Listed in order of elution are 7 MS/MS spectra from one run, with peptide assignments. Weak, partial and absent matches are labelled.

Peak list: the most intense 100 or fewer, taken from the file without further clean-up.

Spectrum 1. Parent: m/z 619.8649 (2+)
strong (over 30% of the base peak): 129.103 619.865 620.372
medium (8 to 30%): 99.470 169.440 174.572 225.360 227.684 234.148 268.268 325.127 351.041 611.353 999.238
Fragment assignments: 129.103 y1-H2O+; 234.148 y2+; 611.353 parent-NH3++; 619.865 parent++; 620.372 parent++ M+1
First choice: KGKDHLIVNSK 0.60

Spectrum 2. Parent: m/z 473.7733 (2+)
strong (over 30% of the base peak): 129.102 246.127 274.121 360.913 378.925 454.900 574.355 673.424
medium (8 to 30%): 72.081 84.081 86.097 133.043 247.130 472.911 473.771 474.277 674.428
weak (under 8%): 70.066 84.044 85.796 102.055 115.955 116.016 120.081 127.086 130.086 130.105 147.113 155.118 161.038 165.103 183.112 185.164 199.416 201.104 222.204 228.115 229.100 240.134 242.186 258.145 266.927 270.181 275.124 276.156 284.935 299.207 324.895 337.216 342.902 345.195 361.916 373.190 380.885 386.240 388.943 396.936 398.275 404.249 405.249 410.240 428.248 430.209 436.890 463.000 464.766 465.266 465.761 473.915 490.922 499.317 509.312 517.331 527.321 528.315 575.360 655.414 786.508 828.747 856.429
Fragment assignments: 72.081 immonium V; 84.044 immonium E-H2O; 84.081 immonium K-NH3; 86.097 immonium L/I; 102.055 immonium E; 129.102 y1-H2O+; 130.086 y1-NH3+; 130.105 y1-H2O+ M+1; 133.043 a1+; 147.113 y1+; 242.186 int(LK); 246.127 a2+; 247.130 a2+ M+1; 258.145 y2-H2O+; 270.181 int(LVG); 274.121 b2+; 275.124 b2+ M+1; 276.156 y2+; 299.207 int(GLK); 337.216 y6++; 345.195 a3+; 373.190 b3+; 386.240 y3-H2O+; 398.275 int(VGLK); 404.249 y3+; 405.249 y3+ M+1; 428.248 int(GLKE); 430.209 b4+; 464.766 parent-H2O++; 473.771 parent++; 474.277 parent++ M+1; 517.331 y4+; 574.355 y5+; 575.360 y5+ M+1; 655.414 y6-H2O+; 673.424 y6+; 674.428 y6+ M+1; 786.508 y7+
First choice: C[+57.0215]LVGLKEK 0.99
Molecular formula: C41H75N11O12S
Theoretical neutral mass: 945.5317 Da
Error: +0.3 ppm
Order taken from the database: none

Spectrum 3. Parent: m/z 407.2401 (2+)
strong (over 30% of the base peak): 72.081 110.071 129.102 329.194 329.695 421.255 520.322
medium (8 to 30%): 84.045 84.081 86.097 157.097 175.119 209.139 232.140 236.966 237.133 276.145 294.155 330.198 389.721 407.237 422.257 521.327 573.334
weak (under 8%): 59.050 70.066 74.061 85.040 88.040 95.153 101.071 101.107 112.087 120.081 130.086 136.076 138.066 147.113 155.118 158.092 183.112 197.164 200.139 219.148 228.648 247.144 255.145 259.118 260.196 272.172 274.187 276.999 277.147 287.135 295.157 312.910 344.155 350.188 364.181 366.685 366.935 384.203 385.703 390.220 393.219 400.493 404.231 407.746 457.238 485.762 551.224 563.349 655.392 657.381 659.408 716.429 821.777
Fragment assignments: 72.081 immonium V; 110.071 immonium H; 112.087 immonium R-NH3; 120.081 immonium F; 129.102 a2+; 157.097 b2+; 158.092 y1-NH3+; 175.119 y1+; 209.139 int(VH-CO); 219.148 int(VF-CO); 237.133 int(VH); 247.144 int(VF); 274.187 y2+; 276.145 b3-H2O+; 277.147 b3-H2O+ M+1; 294.155 b3+; 295.157 b3+ M+1; 329.194 y5++; 329.695 y5++ M+1; 330.198 y5++ M+2; 384.203 int(HVF); 393.219 b4+; 404.231 y3-NH3+; 407.237 parent++; 421.255 y3+; 422.257 y3+ M+1; 520.322 y4+; 521.327 y4+ M+1; 657.381 y5+
First choice: GVHVFVR 0.99
Molecular formula: C38H60N12O8
Theoretical neutral mass: 812.4657 Da
Error: -0.1 ppm
Order taken from the database: G1-V2

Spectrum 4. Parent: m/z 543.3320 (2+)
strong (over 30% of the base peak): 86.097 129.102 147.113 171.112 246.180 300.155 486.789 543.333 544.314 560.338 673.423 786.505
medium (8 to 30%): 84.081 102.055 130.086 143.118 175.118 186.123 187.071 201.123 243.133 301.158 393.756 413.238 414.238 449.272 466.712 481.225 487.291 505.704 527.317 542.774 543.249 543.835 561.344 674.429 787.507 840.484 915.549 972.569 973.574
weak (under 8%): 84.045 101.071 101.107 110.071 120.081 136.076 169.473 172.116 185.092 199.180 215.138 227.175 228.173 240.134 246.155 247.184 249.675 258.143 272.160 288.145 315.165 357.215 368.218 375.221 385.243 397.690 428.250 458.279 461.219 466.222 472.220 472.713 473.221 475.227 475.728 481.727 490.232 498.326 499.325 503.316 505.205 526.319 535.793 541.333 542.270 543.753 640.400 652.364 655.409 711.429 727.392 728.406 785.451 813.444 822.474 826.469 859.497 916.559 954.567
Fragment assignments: 84.045 immonium E-H2O; 84.081 immonium K-NH3; 86.097 immonium L/I; 101.107 immonium K; 102.055 immonium E; 129.102 y1-H2O+; 130.086 y1-NH3+; 143.118 a2+; 147.113 y1+; 171.112 b2+; 172.116 b2+ M+1; 186.123 int(GK); 187.071 int(GE); 199.180 int(LL-CO); 215.138 int(EL-CO); 227.175 int(LL); 240.134 int(KE-H2O); 243.133 int(EL); 246.180 y2+; 247.184 y2+ M+1; 258.143 int(KE); 272.160 a3+; 300.155 b3+; 301.158 b3+ M+1; 315.165 int(GKE); 357.215 y3-H2O+; 375.221 y3+; 385.243 y7-NH3++; 393.756 y7++; 413.238 b4+; 414.238 b4+ M+1; 428.250 int(LGKE); 449.272 y8-H2O++; 458.279 y8++; 486.789 y9++; 487.291 y9++ M+1; 498.326 a5+; 499.325 a5+ M+1; 503.316 y4+; 526.319 b5+; 543.333 parent++; 543.835 parent++ M+1; 560.338 y5+; 561.344 y5+ M+1; 655.409 y6-H2O+; 673.423 y6+; 674.429 y6+ M+1; 786.505 y7+; 787.507 y7+ M+1; 822.474 b8-H2O+; 840.484 b8+; 915.549 y8+; 916.559 y8+ M+1; 954.567 y9-H2O+; 972.569 y9+; 973.574 y9+ M+1
First choice: LGELLGKEVK 0.99
Molecular formula: C49H88N12O15
Theoretical neutral mass: 1084.6492 Da
Error: +0.2 ppm
Order taken from the database: none

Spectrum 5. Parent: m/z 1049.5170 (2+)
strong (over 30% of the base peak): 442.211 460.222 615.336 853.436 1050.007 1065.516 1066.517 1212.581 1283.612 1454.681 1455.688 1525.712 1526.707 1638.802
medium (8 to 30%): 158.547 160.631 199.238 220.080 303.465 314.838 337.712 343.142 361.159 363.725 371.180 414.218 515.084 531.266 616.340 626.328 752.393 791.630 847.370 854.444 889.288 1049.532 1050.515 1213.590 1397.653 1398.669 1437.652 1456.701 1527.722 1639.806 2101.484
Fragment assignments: 343.142 b4-H2O+; 361.159 b4+; 442.211 b5-H2O+; 460.222 b5+; 615.336 y5+; 616.340 y5+ M+1; 626.328 b7-H2O+; 752.393 y6+; 853.436 y7+; 854.444 y7+ M+1; 1065.516 y9+; 1066.517 y9+ M+1; 1212.581 y10+; 1213.590 y10+ M+1; 1283.612 y11+; 1397.653 y12+; 1437.652 y13-NH3+; 1454.681 y13+; 1455.688 y13+ M+1; 1456.701 y13+ M+2; 1525.712 y14+; 1526.707 y14+ M+1; 1527.722 y14+ M+2; 1638.802 y15+; 1639.806 y15+ M+1
First choice: AGMTVIAGNAFPDTHPEIEK 0.99
Molecular formula: C92H144N24O30S
Theoretical neutral mass: 2097.0201 Da
Error: -0.3 ppm
Order taken from the database: A1-T4, P12-D13, P16-K20

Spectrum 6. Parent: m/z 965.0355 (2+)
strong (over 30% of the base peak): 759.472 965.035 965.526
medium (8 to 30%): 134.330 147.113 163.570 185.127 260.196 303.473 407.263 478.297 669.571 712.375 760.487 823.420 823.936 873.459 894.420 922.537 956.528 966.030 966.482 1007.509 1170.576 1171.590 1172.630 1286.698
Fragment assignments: 147.113 y1+; 185.127 b2+; 260.196 y2+; 407.263 y3+; 478.297 y4+; 759.472 y7+; 823.420 y17++; 894.420 b11+; 922.537 y8+; 956.528 parent-NH3++; 1007.509 b12+; 1170.576 b13+; 1286.698 y12+
First choice: IAVSGGGTGGHIYPALAFIK 0.90
Molecular formula: C90H141N23O24
Theoretical neutral mass: 1928.0520 Da
Error: +2.3 ppm
Order taken from the database: I1-A2, S4-T8, G9-H11, P14-L16

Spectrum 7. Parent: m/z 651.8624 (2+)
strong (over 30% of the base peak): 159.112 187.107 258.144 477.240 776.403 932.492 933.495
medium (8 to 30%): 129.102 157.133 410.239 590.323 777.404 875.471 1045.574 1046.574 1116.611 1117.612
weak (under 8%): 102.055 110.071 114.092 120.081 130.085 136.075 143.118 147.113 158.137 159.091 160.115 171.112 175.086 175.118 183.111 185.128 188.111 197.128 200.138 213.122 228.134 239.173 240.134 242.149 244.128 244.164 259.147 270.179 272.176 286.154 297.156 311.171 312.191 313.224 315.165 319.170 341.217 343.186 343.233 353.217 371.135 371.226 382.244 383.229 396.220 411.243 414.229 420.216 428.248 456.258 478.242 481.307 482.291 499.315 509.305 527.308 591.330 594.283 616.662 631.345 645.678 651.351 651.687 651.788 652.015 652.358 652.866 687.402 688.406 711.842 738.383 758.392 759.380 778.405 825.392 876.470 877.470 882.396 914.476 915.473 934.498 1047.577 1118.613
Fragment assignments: 143.118 int(VA-CO); 157.133 int(AI-CO); 158.137 int(AI-CO) M+1; 159.091 immonium W; 159.112 a2+; 160.115 a2+ M+1; 171.112 int(VA); 175.118 y1+; 185.128 int(AI); 187.107 b2+; 188.111 b2+ M+1; 240.134 b3-H2O+; 242.149 int(AIG); 258.144 b3+; 259.147 b3+ M+1; 270.179 int(IGV); 286.154 int(VW); 319.170 y3+; 341.217 int(VAIG); 343.233 a4+; 353.217 b4-H2O+; 371.226 b4+; 410.239 b5-H2O+; 411.243 b5-H2O+ M+1; 420.216 y4+; 428.248 b5+; 456.258 int(IGVW); 477.240 y5+; 478.242 y5+ M+1; 509.305 b6-H2O+; 590.323 y6+; 591.330 y6+ M+1; 758.392 y7-H2O+; 759.380 y7-NH3+; 776.403 y7+; 777.404 y7+ M+1; 778.405 y7+ M+2; 875.471 y8+; 876.470 y8+ M+1; 877.470 y8+ M+2; 914.476 y9-H2O+; 915.473 y9-H2O+ M+1; 932.492 y9+; 933.495 y9+ M+1; 934.498 y9+ M+2; 1045.574 y10+; 1046.574 y10+ M+1; 1047.577 y10+ M+2; 1116.611 y11+; 1117.612 y11+ M+1; 1118.613 y11+ M+2
First choice: SVAIGVWIGTGSR 0.99
Molecular formula: C58H95N17O17
Theoretical neutral mass: 1301.7092 Da
Error: +0.8 ppm
Order taken from the database: S1-V2, G11-S12

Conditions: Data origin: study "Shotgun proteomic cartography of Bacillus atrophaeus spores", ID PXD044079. Sample source (organism): Bacillus atrophaeus ATCC 9372. Sample conditions: strain: ATCC 9372; material: spores; extract: SDS-PAGE single band, trypsin digest. Enzyme used for proteolysis: trypsin. Instrument for these spectra: Q Exactive HF.